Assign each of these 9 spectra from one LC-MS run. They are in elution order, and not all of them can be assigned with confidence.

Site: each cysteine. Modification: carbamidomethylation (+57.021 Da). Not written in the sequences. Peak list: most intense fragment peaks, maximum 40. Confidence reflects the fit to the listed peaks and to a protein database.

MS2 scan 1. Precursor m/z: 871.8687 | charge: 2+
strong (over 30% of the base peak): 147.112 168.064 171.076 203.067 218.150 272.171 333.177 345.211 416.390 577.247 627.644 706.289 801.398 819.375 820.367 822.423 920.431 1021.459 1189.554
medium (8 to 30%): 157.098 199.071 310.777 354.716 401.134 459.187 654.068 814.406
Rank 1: unknown
Neutral mass: 1741.723 Da

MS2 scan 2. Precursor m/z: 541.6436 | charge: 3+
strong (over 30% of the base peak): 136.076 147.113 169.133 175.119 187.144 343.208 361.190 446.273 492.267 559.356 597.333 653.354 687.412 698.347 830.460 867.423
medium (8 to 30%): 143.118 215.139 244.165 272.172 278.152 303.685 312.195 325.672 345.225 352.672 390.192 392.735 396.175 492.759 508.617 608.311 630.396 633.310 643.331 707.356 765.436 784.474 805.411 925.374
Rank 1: VGLQAQPVPEETVKK
Certainty: 50%
Neutral mass: 1621.909 Da
Peak assignments: {"147.113": "y1", "830.460": "y7", "508.617": "y14+++", "597.333": "b6"}

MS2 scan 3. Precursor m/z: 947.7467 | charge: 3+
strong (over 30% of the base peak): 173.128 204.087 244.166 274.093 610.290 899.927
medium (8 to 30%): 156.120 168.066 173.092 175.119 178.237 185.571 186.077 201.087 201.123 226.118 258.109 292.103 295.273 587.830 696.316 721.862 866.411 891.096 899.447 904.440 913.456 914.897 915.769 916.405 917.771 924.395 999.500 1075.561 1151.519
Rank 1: unidentified
Neutral mass: 2840.218 Da

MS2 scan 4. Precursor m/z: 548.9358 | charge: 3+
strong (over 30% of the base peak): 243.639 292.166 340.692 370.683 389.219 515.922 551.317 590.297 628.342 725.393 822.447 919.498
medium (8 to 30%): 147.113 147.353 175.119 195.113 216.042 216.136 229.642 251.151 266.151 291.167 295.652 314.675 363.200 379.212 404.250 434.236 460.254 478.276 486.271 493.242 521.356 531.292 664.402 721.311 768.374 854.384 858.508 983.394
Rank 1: not identified
Neutral mass: 1643.786 Da
Some peaks fit a peptide that may have been co-isolated: AAPPPPPPPPPPLGADR [z=3] - y1 175.119, b6 531.292, b7 628.342, b8 725.393, b9 822.447, b10 919.498

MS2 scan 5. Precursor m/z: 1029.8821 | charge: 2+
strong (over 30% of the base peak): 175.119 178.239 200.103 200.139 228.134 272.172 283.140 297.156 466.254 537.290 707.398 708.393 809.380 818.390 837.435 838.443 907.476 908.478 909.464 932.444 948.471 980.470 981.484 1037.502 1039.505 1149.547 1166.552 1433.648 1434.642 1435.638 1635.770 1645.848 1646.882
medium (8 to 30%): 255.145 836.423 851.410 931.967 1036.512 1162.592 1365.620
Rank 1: not identified
Neutral mass: 2057.750 Da

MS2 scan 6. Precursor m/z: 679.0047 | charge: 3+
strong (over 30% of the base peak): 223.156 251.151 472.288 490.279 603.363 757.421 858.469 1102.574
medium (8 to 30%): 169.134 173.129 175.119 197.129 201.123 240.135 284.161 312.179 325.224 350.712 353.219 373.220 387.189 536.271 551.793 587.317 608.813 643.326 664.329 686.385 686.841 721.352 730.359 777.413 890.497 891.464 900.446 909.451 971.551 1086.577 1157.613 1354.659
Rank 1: no peptide assigned
Neutral mass: 2033.992 Da
Some peaks fit a peptide that may have been co-isolated: SLADLTAVDVPTR [z=2] - y1 175.119, b2 201.123, y3 373.220, b4 387.189, y4 472.288, y5 587.317, y6 686.385, y7 757.421, y8 858.469, y9 971.551, y10 1086.577, y11 1157.613

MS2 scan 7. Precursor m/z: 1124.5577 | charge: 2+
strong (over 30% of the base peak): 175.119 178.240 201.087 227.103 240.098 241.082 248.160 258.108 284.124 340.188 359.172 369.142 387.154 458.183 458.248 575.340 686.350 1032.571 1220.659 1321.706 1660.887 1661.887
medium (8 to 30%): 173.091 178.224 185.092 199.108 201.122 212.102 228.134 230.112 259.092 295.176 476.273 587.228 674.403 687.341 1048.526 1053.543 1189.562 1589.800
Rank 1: not identified
Neutral mass: 2247.101 Da
Some peaks fit a peptide that may have been co-isolated: AEEQEPELTSTPNFVVEVTK [z=2] - b2 201.087, y2 248.160, y4 476.273, y5 575.340, b5 587.228, y9 1032.571, y11 1220.659, y12 1321.706, y15 1660.887

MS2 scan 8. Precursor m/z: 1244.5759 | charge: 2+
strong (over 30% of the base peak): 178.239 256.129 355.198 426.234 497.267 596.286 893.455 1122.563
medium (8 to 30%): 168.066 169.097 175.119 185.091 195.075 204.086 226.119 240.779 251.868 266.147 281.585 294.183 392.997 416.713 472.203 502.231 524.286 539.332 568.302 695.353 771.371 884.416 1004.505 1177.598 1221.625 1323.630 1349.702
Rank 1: unassigned
Neutral mass: 2487.137 Da

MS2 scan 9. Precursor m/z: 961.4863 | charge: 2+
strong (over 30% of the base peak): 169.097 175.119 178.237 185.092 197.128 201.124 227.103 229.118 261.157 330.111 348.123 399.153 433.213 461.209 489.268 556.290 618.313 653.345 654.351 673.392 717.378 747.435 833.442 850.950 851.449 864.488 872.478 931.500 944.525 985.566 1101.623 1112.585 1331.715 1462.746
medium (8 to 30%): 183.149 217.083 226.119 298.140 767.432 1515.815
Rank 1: MTDLGVNVNQPVFM[Oxidation]RGK
Certainty: 30%
Neutral mass: 1920.958 Da
Peak assignments: {"654.351": "y5", "653.345": "y11++", "348.123": "b3", "461.209": "b4", "833.442": "y7-NH3", "330.111": "b3-H2O", "433.213": "a4"}

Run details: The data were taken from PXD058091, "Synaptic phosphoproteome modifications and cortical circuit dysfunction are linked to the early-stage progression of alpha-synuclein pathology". The origin of the sample is Mus musculus. Sample details: strain: C57; material: sensorimotor cortex homogenate; treatment: monomeric alpha-synuclein (control); time: 3 months post-injection; extract: phosphopeptide enrichment (PolyMAC). The peptides result from digestion with trypsin. Acquisition details: instrument Orbitrap Fusion Lumos, fragmentation HCD.